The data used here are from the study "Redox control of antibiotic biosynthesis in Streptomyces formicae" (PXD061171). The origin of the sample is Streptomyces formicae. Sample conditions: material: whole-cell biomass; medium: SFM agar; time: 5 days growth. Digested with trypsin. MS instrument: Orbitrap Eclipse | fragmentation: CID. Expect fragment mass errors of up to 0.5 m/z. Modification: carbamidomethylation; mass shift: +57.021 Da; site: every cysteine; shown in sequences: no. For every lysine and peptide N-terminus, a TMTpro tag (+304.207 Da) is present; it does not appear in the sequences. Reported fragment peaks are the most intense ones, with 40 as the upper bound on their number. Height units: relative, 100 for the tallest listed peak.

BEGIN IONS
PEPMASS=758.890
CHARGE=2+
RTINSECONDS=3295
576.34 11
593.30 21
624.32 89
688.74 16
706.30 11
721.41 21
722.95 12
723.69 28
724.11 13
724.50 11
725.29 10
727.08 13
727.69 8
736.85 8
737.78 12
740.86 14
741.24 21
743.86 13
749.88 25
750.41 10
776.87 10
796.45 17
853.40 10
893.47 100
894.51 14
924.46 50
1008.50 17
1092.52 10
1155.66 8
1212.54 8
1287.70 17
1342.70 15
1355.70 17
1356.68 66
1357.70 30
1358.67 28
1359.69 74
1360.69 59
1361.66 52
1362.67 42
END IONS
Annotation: 576.34 is y5-NH3+ | 593.30 is y5+ | 624.32 is b3+ | 721.41 is y7+ | 749.88 is p-H2O++ | 796.45 is b5+ | 853.40 is b6+ | 893.47 is y9+ | 894.51 is y9+ 13C | 924.46 is b7+ | 1008.50 is y10+ | 1092.52 is b9+ | 1155.66 is y11+ | 1342.70 is b11+
Sequence: GFDTAGAPASYR (99%)
Chemical formula: C61[13C]7H102N16[15N]2O21
Monoisotopic mass: 1515.7642 Da
Share of listed intensity explained: 40%
Bonds covered: 8 of 11
Residues whose order the peaks leave open: T4-A5, P8-A9, S10-Y11